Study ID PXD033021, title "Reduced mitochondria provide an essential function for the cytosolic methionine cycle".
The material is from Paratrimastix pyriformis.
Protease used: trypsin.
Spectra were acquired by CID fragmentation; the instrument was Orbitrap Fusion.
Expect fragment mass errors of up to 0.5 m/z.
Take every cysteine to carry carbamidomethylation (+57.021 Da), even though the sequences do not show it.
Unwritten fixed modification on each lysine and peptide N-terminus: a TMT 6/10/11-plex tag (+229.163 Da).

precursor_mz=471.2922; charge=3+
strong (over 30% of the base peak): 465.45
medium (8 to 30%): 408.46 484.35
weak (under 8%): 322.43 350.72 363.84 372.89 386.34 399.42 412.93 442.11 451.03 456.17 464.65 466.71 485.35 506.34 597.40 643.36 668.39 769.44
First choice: YIHTAIPLVR
Est. probability: 99%
Monoisotopic mass: 1410.8550 Da | Mass error: -0.2 ppm | Share of listed intensity explained: 86% | Bond coverage: 5 of 9 | Observed mass: 1410.855 Da | Order taken from the database: Y1-I2, P7-R10
Peak identities: 372.89 [b4^2], 399.42 [b5-18^2], 408.46 [b5^2], 465.45 [precursor-18^3], 484.35 [y4], 485.35 [y4 M+1], 506.34 [b2], 597.40 [y5], 643.36 [b3], 668.39 [y6], 769.44 [y7]